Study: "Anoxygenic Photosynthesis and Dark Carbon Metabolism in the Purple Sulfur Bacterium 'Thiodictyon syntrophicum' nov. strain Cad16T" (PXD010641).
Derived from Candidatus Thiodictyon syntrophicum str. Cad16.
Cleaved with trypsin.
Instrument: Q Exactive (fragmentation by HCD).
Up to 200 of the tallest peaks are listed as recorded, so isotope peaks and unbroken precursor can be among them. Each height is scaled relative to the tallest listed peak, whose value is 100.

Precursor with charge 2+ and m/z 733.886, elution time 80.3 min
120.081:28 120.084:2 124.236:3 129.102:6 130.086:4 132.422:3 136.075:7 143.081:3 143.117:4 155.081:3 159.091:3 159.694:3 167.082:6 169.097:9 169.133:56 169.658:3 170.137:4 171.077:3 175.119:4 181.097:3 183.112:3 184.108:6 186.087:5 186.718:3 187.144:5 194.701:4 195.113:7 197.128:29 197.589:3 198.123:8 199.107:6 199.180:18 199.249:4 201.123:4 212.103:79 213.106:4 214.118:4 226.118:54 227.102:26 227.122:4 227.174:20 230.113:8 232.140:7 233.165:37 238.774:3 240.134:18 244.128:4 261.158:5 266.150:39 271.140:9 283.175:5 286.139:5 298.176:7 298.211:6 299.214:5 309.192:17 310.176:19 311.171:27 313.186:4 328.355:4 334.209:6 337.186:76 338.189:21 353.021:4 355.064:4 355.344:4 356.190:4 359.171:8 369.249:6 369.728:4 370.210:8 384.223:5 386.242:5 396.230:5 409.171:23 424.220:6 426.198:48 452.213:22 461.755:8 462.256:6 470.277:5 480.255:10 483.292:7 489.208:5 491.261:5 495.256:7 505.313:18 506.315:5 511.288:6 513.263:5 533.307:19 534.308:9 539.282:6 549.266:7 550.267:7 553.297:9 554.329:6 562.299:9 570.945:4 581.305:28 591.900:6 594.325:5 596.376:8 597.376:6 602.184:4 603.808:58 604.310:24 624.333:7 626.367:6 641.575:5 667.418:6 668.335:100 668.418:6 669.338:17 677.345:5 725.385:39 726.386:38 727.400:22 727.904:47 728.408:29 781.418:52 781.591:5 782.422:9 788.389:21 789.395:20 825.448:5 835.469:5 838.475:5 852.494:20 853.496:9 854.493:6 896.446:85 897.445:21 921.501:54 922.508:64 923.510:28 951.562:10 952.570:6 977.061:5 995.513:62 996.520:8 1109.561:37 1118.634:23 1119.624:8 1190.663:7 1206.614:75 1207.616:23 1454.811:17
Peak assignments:
175.119	y1 +R
232.140	y2 +G
480.255	y4 +TF
581.305	y5 +T
668.335	y6 +S
781.418	y7 +I
896.446	y8 +D
995.513	y9 +V
1109.561	y10 +N
1206.614	y11 +P
603.808	y11 2+
677.345	y12 2+ +F
261.158	b2 +IF
233.165	a2
311.171	int PNV
359.171	int FPN
426.198	int PNVD
539.282	int PNVDI
120.081	Imm-F
604.310	y11 2+ isotope
669.338	y6 isotope
782.422	y7 isotope
897.445	y8 isotope
996.520	y9 isotope
1207.616	y11 isotope
Assignment: IFPNVDISTTFGR, 99%
Mods: none | Chemical formula: C67H103N17O20 | Calculated monoisotopic mass: 1465.7565 Da | Backbone bonds with an ion: 11 of 12 | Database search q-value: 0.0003 | Measured neutral mass: 1465.757 Da | Order taken from the database: T10-F11
Probably co-isolated: ILAAQVAANVAPEPQPPAAPVPVTAGSVYK/4 at m/z 732.41, with b2 227.174, b3 298.211, y2 310.176, b4 369.249, y5 553.297, b6 596.376, y6 624.333, y7 725.385, b9 852.494, y9 921.501, b10 951.562